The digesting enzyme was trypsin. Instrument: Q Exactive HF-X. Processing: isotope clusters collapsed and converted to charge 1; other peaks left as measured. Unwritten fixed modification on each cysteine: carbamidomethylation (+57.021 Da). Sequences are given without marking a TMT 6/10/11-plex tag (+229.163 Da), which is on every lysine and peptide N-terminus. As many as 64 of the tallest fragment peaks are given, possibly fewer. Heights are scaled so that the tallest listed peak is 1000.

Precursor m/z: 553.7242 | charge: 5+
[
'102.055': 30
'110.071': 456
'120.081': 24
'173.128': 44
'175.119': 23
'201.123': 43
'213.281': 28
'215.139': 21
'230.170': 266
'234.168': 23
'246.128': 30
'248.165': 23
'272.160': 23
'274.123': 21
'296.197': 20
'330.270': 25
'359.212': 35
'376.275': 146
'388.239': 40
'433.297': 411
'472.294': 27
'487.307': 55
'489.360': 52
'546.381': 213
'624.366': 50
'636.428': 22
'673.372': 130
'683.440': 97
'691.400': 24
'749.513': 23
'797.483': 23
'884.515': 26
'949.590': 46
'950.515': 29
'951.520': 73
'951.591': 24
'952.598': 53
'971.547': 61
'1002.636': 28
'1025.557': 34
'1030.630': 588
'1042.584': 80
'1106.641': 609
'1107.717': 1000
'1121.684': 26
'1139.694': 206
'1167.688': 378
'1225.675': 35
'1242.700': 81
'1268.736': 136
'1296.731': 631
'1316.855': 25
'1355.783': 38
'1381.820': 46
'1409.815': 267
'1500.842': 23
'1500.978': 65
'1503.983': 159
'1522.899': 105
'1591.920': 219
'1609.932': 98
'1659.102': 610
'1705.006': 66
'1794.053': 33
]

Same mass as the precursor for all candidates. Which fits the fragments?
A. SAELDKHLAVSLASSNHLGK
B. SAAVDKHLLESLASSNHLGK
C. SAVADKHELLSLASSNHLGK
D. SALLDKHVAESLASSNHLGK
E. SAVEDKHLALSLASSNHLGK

C; SAVADKHELLSLASSNHLGK. Matched ions (b and y): 13 for A, 16 for B, 20 for C, 13 for D and 17 for E.

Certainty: very strong
Peak annotations:
376.275: y1
433.297: y2
546.381: y3
683.440: y4
797.483: y5
884.515: y6
971.547: y7
1042.584: y8
1242.700: y10
1355.783: y11
388.239: b2
487.307: b3
673.372: b5
1030.630: b6
1167.688: b7
1296.731: b8
1409.815: b9
1522.899: b10
1609.932: b11
1794.053: b13
1025.557: y8-NH3
1225.675: y10-NH3
1591.920: b11-H2O
1705.006: b12-H2O
1002.636: a6
1139.694: a7
1268.736: a8
1381.820: a9
173.128: int LS-CO
201.123: int LS
272.160: int SLA
624.366: int KHE
102.055: E immonium
110.071: H immonium
230.170: cleaved tag